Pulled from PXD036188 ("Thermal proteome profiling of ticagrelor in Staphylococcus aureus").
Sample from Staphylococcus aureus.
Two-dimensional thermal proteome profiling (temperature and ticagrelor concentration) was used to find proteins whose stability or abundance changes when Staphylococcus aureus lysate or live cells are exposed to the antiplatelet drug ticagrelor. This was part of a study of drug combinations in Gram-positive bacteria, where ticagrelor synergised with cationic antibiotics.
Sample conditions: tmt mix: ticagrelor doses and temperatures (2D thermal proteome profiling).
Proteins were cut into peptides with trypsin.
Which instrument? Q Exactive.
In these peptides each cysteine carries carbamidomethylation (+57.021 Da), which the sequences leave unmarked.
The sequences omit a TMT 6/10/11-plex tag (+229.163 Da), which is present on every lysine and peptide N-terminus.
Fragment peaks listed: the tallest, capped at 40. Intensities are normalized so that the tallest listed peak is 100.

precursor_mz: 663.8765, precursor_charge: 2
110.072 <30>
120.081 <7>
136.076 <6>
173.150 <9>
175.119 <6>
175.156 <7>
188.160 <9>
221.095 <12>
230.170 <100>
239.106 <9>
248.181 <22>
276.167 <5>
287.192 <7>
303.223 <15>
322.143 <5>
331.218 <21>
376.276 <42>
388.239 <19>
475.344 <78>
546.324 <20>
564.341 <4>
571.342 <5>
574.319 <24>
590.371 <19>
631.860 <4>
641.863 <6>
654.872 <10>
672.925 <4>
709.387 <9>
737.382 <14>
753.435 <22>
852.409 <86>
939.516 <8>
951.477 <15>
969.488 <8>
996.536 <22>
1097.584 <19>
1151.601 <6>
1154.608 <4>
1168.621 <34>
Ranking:
1. TGWYDVK | 0.99
Mods: only the fixed ones; Molecular formula: C57[13C]8H97N11[15N]2O16; Theoretical neutral mass: 1325.7385 Da; Error: -0.1 ppm; Intensity explained: 71%; Backbone bonds with an ion: 6 of 6; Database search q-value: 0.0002; Residues whose order the peaks leave open: none
Fragment matches: 136.08 = immonium Y | 230.17 = tag ion | 303.22 = a1 | 331.22 = b1 | 376.28 = y1 | 388.24 = b2 | 475.34 = y2 | 546.32 = a3 | 574.32 = b3 | 590.37 = y3 | 654.87 = p-H2O++ | 709.39 = a4 | 737.38 = b4 | 753.44 = y4 | 852.41 = b5 | 939.52 = y5 | 951.48 = b6 | 996.54 = y6